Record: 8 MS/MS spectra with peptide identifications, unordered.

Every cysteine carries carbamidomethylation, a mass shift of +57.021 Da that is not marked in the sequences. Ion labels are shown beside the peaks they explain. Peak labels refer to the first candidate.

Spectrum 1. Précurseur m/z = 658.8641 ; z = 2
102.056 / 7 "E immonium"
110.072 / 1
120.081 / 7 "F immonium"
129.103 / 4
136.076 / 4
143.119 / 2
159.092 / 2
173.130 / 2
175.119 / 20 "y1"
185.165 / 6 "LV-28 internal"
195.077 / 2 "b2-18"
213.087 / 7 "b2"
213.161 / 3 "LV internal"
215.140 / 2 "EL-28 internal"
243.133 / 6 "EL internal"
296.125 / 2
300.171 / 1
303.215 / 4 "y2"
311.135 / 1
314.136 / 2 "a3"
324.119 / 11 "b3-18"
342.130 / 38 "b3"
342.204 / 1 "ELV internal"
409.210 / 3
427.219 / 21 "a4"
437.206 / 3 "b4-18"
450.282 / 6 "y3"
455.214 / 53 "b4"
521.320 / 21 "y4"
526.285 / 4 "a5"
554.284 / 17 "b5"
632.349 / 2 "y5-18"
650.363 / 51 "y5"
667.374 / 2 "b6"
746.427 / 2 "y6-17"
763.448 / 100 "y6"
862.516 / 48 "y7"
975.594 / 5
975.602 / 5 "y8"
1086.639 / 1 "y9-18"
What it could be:
- [-17.0265]-QTELVIEAFKR [almost certain]

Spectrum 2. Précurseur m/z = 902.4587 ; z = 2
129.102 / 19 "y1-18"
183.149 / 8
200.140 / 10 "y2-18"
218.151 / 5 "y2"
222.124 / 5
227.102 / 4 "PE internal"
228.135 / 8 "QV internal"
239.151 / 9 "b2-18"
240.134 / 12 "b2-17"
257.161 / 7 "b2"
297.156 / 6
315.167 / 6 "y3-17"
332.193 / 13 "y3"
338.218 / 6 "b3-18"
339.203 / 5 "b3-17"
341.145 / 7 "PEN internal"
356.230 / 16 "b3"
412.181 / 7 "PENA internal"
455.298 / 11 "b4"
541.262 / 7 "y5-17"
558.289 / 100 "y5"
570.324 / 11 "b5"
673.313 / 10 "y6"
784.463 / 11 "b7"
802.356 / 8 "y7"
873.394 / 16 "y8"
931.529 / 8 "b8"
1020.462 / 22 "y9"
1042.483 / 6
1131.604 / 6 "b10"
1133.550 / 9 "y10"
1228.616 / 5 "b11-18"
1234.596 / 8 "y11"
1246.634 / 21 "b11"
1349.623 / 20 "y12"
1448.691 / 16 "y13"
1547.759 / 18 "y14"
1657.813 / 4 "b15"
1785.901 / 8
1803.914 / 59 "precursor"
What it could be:
- KQVVDTLFAEDPENAK [almost certain]

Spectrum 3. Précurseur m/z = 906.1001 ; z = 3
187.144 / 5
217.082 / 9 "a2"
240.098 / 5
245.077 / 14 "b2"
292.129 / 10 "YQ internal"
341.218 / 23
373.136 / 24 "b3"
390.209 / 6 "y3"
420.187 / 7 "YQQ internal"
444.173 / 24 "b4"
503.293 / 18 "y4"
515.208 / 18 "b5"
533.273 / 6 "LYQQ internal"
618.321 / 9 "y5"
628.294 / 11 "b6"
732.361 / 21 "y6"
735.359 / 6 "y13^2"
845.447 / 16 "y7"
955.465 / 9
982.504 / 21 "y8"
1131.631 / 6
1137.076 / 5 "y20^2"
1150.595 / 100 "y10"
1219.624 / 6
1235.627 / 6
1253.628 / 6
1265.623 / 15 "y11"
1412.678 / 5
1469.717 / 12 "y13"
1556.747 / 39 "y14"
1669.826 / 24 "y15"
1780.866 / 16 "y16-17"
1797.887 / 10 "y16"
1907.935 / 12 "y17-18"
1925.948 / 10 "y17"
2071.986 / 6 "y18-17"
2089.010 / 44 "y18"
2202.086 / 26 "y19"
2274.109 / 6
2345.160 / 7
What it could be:
- DEQAALYQQLSGFDPAHINDITNR [almost certain]

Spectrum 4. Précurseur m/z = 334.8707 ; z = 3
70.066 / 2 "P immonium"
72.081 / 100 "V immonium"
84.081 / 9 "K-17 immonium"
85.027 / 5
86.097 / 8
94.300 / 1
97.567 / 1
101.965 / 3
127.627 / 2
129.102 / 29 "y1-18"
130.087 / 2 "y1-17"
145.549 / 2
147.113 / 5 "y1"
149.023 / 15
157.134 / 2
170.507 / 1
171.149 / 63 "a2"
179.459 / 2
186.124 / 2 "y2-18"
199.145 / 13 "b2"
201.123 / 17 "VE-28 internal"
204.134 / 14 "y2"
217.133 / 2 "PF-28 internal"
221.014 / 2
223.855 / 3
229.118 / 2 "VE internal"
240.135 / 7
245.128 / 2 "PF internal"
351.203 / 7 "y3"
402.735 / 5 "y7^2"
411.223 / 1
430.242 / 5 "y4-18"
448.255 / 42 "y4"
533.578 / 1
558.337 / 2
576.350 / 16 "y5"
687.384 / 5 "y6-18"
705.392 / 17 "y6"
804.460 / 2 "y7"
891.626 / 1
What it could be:
- VVVEKPFGK [almost certain]

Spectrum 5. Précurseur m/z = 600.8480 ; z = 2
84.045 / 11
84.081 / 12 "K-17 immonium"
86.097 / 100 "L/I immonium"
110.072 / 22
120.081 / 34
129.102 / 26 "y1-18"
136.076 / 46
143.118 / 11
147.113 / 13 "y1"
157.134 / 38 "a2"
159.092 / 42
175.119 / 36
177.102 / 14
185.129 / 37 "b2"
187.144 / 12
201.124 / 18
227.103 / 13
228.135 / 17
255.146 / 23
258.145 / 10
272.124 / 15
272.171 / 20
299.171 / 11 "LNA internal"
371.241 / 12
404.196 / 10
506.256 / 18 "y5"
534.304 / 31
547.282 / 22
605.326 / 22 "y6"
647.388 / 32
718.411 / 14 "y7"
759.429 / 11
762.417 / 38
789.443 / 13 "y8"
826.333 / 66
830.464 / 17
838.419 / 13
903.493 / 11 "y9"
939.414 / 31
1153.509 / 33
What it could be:
- ALLNALVTSNGK [almost certain]

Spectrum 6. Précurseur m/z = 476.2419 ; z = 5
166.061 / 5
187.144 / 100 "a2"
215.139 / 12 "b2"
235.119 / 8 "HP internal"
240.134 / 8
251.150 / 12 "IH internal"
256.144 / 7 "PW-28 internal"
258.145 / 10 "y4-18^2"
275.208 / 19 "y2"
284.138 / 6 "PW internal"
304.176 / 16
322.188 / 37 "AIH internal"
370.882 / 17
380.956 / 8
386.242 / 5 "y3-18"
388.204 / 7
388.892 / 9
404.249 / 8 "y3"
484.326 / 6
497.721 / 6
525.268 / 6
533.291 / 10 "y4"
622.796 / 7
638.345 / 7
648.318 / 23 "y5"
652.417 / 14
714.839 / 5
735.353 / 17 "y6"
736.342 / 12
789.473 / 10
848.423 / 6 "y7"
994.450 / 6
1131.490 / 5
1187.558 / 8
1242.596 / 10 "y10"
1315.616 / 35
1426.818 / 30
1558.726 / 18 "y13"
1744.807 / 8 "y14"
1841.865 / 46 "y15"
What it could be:
- TLAIHPWNTTHEQLSDEEKK [almost certain]

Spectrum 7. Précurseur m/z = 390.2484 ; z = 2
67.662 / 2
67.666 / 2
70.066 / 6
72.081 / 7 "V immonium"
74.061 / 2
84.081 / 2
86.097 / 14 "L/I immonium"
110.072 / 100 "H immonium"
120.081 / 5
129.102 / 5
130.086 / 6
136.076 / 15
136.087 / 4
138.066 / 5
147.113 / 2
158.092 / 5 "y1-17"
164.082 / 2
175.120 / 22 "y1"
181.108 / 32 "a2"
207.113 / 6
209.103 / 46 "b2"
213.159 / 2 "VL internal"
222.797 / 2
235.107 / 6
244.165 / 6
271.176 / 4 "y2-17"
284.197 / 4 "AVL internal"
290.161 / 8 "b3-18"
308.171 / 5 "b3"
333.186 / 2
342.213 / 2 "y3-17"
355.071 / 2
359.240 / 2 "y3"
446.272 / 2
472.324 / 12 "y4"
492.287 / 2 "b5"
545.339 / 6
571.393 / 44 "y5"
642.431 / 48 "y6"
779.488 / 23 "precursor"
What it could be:
- HAVLALR [almost certain]

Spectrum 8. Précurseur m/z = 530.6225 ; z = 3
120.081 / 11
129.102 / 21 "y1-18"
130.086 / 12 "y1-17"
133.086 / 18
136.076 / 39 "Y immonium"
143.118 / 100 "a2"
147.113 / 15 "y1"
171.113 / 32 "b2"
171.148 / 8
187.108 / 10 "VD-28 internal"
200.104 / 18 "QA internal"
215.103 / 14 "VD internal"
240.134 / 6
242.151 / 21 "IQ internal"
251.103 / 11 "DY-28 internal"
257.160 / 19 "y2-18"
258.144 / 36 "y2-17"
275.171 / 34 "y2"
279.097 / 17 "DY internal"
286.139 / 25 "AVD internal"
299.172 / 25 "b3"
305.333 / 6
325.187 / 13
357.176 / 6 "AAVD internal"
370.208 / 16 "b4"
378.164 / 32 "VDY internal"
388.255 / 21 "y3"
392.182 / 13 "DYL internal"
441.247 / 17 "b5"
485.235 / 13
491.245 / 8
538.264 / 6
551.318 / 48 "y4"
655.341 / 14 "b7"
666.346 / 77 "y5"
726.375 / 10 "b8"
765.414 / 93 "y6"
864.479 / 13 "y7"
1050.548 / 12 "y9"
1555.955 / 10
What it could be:
- GIQAAVDAVVDYLQK [almost certain]

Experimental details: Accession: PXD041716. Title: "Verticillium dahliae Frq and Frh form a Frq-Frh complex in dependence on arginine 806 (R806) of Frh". Organism(s): Verticillium dahliae JR2. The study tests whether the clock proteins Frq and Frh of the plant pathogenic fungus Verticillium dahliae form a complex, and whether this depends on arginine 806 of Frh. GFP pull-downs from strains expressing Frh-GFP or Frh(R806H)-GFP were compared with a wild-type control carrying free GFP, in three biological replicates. Mycelia grown 2 days in simulated xylem medium in light; GFP-trap pull-down; chloroform-methanol extraction; trypsin digestion with RapiGest; StageTip cleanup; LC-MS/MS on Q Exactive HF (HCD); MaxQuant/Perseus label-free analysis. Peptides were generated by digestion with trypsin. Instrument: Q Exactive HF. These are deconvoluted peaks, so an ion of higher charge, the precursor included, can appear at its 1+ m/z.